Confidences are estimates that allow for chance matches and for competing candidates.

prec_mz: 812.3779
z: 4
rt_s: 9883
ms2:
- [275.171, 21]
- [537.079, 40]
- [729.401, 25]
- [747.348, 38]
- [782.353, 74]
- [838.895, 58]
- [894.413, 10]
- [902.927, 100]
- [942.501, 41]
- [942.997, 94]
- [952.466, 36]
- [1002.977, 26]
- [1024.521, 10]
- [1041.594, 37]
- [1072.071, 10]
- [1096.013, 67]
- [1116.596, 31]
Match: EQPDSGSIEIGETVQLAC[Carbamidomethyl]VDQSREDLDGAK
Confidence: 90%
Chemical formula: C132H216N38O55S
Error: -5.2 ppm
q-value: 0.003
Protein: Energy-dependent translational throttle protein EttA (ettA, Q88Q24)
Position in protein: 373-402
Residues the ladder does not order: E1-I10, G11-E12, A17-R23, E24-D27, G28-K30
Fragment matches: y3+ at 275.171, y7+ at 747.348, y14++ at 782.353, y15++ at 838.895, y16++ at 902.927, y17++ at 952.466, y18++ at 1002.977, y20++ at 1096.013, y16-NH3++ at 894.413

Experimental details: The sample is from Pseudomonas putida KT2440. Digestion protease: trypsin. Instrument = LTQ Orbitrap XL.